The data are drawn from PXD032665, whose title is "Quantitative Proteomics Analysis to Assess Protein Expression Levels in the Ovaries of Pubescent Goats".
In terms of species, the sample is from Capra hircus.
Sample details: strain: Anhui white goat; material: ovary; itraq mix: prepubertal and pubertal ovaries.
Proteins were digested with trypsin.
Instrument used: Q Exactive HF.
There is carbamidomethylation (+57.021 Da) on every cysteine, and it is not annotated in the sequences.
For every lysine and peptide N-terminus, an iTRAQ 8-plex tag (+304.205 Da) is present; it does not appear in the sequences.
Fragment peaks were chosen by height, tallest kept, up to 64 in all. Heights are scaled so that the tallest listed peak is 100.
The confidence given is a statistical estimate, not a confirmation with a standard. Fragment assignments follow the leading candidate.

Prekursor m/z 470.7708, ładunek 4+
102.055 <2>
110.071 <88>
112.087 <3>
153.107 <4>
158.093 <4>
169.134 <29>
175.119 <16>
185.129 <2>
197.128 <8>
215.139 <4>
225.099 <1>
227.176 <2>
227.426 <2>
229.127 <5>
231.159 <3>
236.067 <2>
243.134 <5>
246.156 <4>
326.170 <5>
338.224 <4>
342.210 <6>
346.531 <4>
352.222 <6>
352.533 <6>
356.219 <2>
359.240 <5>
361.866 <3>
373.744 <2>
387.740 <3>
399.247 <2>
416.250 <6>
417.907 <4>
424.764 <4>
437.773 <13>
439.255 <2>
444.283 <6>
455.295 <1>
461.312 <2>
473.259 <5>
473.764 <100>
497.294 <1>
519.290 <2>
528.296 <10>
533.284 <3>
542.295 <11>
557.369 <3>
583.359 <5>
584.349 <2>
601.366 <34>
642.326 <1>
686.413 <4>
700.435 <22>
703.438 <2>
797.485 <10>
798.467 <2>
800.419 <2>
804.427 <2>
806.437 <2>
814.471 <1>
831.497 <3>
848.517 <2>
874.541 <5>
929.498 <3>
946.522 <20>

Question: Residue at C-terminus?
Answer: Arginine (R).

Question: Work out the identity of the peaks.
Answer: 102.06 (imm. E); 110.07 (imm. H); 112.09 (imm. R-NH3); 158.09 (y1-NH3); 169.13 (internal PV-CO); 175.12 (y1); 185.13 (internal LA); 197.13 (internal PV); 215.14 (internal LE-CO); 227.18 (internal LL); 229.13 (y2-NH3); 231.16 (b1 2+); 243.13 (internal LE); 246.16 (y2); 326.17 (internal PVE); 342.21 (y3-NH3); 352.22 (b3 2+); 356.22 (internal ELL); 359.24 (y3); 361.87 (b7 3+); 387.74 (b4 2+); 399.25 (y7 2+); 416.25 (b5 2+); 439.26 (internal PVEL); 455.30 (y4-NH3); 461.31 (b1); 473.76 (b6 2+); 533.28 (b7-H2O 2+); 542.30 (b7 2+); 557.37 (b2-NH3); 583.36 (y5-H2O); 601.37 (y5); 686.41 (b3-NH3); 700.44 (y6); 703.44 (b3); 797.49 (y7); 814.47 (b5-NH3); 831.50 (b5); 929.50 (b6-NH3); 946.52 (b6)

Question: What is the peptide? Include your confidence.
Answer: RLEAGDHPVELLAR (confidence 99%)

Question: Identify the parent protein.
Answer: SPARC (SPARC, A9LLG1), residues 205 to 218.

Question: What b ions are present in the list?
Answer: b1, b3, b4, b5, b6 and b7.